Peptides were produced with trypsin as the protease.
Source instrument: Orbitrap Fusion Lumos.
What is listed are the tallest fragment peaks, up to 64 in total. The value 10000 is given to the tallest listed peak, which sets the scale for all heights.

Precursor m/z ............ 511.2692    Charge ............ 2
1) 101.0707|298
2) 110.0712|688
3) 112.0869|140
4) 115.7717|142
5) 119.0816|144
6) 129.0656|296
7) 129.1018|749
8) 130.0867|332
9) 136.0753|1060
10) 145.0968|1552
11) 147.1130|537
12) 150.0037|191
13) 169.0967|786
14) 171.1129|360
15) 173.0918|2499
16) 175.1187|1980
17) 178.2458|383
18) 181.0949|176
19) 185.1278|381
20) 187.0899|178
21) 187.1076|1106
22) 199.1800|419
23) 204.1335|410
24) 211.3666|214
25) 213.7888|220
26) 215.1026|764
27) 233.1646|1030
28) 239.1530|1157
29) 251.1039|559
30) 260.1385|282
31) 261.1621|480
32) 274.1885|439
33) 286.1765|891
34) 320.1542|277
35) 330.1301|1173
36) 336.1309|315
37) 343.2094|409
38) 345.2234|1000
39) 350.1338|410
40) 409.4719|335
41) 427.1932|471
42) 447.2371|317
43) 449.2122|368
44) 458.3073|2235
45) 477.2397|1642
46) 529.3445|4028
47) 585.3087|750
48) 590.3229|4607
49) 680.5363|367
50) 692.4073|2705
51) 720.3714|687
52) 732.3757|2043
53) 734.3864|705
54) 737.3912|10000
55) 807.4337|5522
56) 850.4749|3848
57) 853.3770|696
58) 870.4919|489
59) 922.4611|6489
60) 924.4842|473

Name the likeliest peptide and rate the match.
VN(+0.98)DYALAVR
Probability correct: 99%

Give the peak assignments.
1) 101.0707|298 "none"
2) 110.0712|688 "none"
3) 112.0869|140 "imm. R-NH3"
4) 115.7717|142 "none"
5) 119.0816|144 "none"
6) 129.0656|296 "none"
7) 129.1018|749 "none"
8) 130.0867|332 "none"
9) 136.0753|1060 "imm. Y"
10) 145.0968|1552 "none"
11) 147.1130|537 "none"
12) 150.0037|191 "none"
13) 169.0967|786 "none"
14) 171.1129|360 "none"
15) 173.0918|2499 "none"
16) 175.1187|1980 "y1"
17) 178.2458|383 "none"
18) 181.0949|176 "none"
19) 185.1278|381 "none"
20) 187.0899|178 "none"
21) 187.1076|1106 "a2"
22) 199.1800|419 "none"
23) 204.1335|410 "none"
24) 211.3666|214 "none"
25) 213.7888|220 "none"
26) 215.1026|764 "b2"
27) 233.1646|1030 "none"
28) 239.1530|1157 "none"
29) 251.1039|559 "none"
30) 260.1385|282 "none"
31) 261.1621|480 "none"
32) 274.1885|439 "y2"
33) 286.1765|891 "none"
34) 320.1542|277 "none"
35) 330.1301|1173 "b3"
36) 336.1309|315 "none"
37) 343.2094|409 "none"
38) 345.2234|1000 "y3"
39) 350.1338|410 "internal-DYA"
40) 409.4719|335 "none"
41) 427.1932|471 "none"
42) 447.2371|317 "none"
43) 449.2122|368 "none"
44) 458.3073|2235 "y4"
45) 477.2397|1642 "none"
46) 529.3445|4028 "y5"
47) 585.3087|750 "none"
48) 590.3229|4607 "none"
49) 680.5363|367 "none"
50) 692.4073|2705 "y6"
51) 720.3714|687 "none"
52) 732.3757|2043 "none"
53) 734.3864|705 "none"
54) 737.3912|10000 "none"
55) 807.4337|5522 "y7"
56) 850.4749|3848 "none"
57) 853.3770|696 "none"
58) 870.4919|489 "none"
59) 922.4611|6489 "y8"
60) 924.4842|473 "none"

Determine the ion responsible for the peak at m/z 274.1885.
At m/z 274.1885: y2, corresponding to the last 2 residues (VR), charge 1+.

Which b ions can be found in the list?
b2 and b3.